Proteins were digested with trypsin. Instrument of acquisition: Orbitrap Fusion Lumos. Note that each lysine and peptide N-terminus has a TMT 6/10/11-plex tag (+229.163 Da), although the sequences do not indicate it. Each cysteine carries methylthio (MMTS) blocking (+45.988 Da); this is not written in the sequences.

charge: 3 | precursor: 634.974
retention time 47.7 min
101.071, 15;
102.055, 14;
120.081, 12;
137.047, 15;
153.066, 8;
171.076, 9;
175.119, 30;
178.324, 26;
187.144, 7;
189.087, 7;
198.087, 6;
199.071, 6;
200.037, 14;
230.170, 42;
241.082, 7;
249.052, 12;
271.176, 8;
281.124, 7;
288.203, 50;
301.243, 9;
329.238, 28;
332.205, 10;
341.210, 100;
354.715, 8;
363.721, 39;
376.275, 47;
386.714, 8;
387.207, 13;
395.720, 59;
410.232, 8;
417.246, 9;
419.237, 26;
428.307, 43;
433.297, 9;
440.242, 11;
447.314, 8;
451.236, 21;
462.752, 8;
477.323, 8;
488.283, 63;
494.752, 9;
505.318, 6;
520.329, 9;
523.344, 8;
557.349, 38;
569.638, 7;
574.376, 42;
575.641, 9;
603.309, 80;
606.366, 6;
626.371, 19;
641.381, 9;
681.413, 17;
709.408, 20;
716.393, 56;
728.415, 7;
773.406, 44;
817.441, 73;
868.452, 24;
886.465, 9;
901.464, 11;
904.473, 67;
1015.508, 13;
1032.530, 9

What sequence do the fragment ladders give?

The 3+ precursor at m/z 634.974 corresponds to a neutral mass of 1901.900 Da.

The y ladder begins at 19.018 (water plus a proton) and is read from the C-terminus:
y1 175.119: +156.101 = R
y2 288.203: +113.084 = L/I
y3 417.246: +129.043 = E
y4 488.283: +71.037 = A
y5 603.309: +115.026 = D
y6 716.393: +113.084 = L/I
y7 817.441: +101.048 = T
y8 904.473: +87.032 = S
y9 1032.530: +128.057 = Q
Step from the last y ion to MH+: 870.38 = a gap that this step does not resolve

b ladder, starting at 1.007 for a proton, read from the N-terminus:
b1 329.238: +328.231 = V with the terminal +229.16
b2 428.307: +99.069 = V
b3 557.349: +129.042 = E

Across the two ladders, b 557.349 to the complement of y 1032.530: 314.04 = a gap that this step does not resolve

Putting the steps together: VVE<gap 314.04>QSTLDAELR. This is not a full sequence. Any L could be I.

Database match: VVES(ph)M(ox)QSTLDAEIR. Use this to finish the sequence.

S(ph)M(ox) weighs 314.034, for the gap of 314.04.
Whole peptide: calculated 1901.901 Da, measured 1901.900.

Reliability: 99%
Fragment assignments: [(101.071, "imm. Q"), (102.055, "imm. E"), (171.076, "internal ST-H2O"), (175.119, "y(1)"), (189.087, "internal ST"), (230.170, "intact tag"), (271.176, "y(2)-NH3"), (288.203, "y(2)"), (301.243, "a(1)"), (329.238, "b(1)"), (417.246, "y(3)"), (428.307, "b(2)"), (488.283, "y(4)"), (557.349, "b(3)"), (603.309, "y(5)"), (626.371, "b(4)-H3PO4"), (716.393, "y(6)"), (773.406, "b(5)-H3PO4"), (817.441, "y(7)"), (886.465, "y(8)-H2O"), (901.464, "b(6)-H3PO4"), (904.473, "y(8)"), (1015.508, "y(9)-NH3"), (1032.530, "y(9)")]